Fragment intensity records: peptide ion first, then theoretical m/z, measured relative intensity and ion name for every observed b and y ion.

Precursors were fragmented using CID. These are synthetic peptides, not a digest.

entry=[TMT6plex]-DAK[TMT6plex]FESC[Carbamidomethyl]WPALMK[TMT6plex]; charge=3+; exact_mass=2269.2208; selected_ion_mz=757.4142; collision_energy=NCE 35
345.197 (21.0) b1
346.222 (4.0) y4(2+)
376.276 (26.0) y1
387.250 (3.0) b3(2+)
394.749 (6.0) y5(2+)
416.234 (2.0) b2
460.784 (6.0) b4(2+)
487.788 (5.0) y6(2+)
507.316 (25.0) y2
525.305 (19.0) b5(2+)
568.821 (9.0) b6(2+)
611.320 (2.0) y8(2+)
620.400 (22.0) y3
648.837 (59.0) b7(2+)
675.841 (7.0) y9(2+)
691.437 (25.0) y4
741.876 (54.0) b8(2+)
749.375 (9.0) y10(2+)
773.492 (4.0) b3
788.490 (100.0) y5
790.403 (18.0) b9(2+)
825.921 (35.0) b10(2+)
882.463 (23.0) b11(2+)
920.561 (1.0) b4
928.004 (4.0) y11(2+)
947.983 (12.0) b12(2+)
963.523 (12.0) y12(2+)
974.569 (10.0) y6
1049.603 (8.0) b5
1134.600 (1.0) y7
1136.635 (2.0) b6
1221.632 (6.0) y8
1296.666 (5.0) b7
1482.745 (5.0) b8
//

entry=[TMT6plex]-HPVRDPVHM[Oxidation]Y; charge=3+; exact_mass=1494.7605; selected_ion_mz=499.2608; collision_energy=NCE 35
182.081 (3.8) y1
283.126 (3.8) y4(2+)
329.117 (26.9) y2
360.229 (3.8) b4(2+)
367.229 (11.5) b1
417.743 (100.0) b5(2+)
464.282 (26.9) b2
466.175 (19.2) y3
467.216 (15.4) y7(2+)
515.803 (38.5) b7(2+)
516.750 (26.9) y8(2+)
565.244 (3.8) y4
584.333 (100.0) b8(2+)
657.851 (7.7) b9(2+)
662.297 (19.2) y5
//

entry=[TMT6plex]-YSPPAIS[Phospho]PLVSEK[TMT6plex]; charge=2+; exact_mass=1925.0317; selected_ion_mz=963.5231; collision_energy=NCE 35
376.276 (13.0) y1
393.234 (15.0) b1
480.266 (44.0) b2
505.318 (4.0) y2
577.318 (4.0) b3
591.323 (1.0) y8(2+)
592.350 (33.0) y3
626.841 (3.0) y9(2+)
675.368 (27.0) y10(2+)
691.419 (9.0) y4
723.894 (15.0) y11(2+)
745.408 (11.0) b5
767.410 (3.0) y12(2+)
804.503 (4.0) y5
858.492 (18.0) b6
901.556 (100.0) y6
1025.491 (1.0) b7
1068.554 (7.0) y7
1181.638 (3.0) y8
1235.627 (2.0) b9
1252.675 (9.0) y9
1334.696 (10.0) b10
1349.728 (24.0) y10
1446.781 (25.0) y11
1533.813 (5.0) y12
1550.771 (3.0) b12
//